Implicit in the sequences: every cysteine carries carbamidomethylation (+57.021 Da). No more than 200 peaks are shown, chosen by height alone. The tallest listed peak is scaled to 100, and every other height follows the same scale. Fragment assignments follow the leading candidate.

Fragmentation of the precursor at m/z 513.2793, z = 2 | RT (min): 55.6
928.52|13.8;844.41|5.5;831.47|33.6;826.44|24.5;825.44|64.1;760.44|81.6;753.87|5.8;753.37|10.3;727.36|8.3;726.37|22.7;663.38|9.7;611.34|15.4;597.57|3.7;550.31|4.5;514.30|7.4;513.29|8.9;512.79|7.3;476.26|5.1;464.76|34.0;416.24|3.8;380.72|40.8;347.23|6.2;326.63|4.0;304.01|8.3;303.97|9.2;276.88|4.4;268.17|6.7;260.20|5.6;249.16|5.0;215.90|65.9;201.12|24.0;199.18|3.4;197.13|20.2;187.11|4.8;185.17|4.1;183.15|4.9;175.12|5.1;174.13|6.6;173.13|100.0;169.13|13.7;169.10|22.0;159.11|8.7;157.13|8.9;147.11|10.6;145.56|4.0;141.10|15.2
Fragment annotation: 147.11 y1, 260.20 y2, 347.23 y3, 611.34 y5, 726.37 y6, 825.44 y7, 201.12 b2, 173.13 a2, 174.13 a2 isotope, 826.44 y7 isotope
Match: SIVDYTSLK
Probability correct: 0.99
Modifications: none | Elemental formula: C46H76N10O16 | Monoisotopic mass: 1024.5441 Da | Precursor error: -0.0 ppm | Bond coverage: 6 of 8 | Source protein: Dehydrogenase/reductase (SDR family) member 1 (dhrs1, Q6GQN9) | Protein positions: 268-276 | Species: Danio rerio | Neutral mass: 1024.544 Da

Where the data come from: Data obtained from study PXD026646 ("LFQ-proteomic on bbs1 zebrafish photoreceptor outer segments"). organism=Danio rerio. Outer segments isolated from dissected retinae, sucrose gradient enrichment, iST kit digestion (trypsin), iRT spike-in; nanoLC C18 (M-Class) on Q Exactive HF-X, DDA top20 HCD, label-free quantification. Sample details: material: photoreceptor outer segments (retina); genotype: bbs1 knockout; time: adult, 5 months; extract: sucrose gradient enriched outer segments. Digestion: trypsin. The experiment used HCD for fragmentation.